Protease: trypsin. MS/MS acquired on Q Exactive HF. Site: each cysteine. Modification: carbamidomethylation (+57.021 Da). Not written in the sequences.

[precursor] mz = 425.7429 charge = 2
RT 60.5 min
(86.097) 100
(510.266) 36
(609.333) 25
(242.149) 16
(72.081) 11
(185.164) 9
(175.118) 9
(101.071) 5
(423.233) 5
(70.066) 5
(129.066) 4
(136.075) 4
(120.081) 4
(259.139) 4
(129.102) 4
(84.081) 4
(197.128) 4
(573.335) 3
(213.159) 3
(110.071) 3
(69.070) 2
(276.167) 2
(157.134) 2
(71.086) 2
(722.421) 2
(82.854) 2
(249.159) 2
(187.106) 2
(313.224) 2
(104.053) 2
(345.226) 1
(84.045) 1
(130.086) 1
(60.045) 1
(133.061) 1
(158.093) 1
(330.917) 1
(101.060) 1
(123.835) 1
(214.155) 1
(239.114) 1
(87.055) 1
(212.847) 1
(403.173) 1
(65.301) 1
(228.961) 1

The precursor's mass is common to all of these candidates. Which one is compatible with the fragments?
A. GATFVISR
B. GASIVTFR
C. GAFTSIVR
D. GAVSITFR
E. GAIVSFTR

Selected: E, GAIVSFTR. For the b and y ions, the match counts are 3 for A, 4 for B, 3 for C, 4 for D and 8 for E.

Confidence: confident, 99%
Assignments: y1 +R (175.118); y2 +T (276.167); y3 +F (423.233); y4 +S (510.266); y5 +V (609.333); y6 +I (722.421); b2 +GA (129.066); b3 +I (242.149); y1-NH3 (158.093); y2-NH3 (259.139); a2 (101.071); a3 (214.155); int(IV-CO) (185.164); int(VS) (187.106); int(IV) (213.159); Imm-S (60.045); Imm-V (72.081); Imm-L/I (86.097); Imm-F (120.081)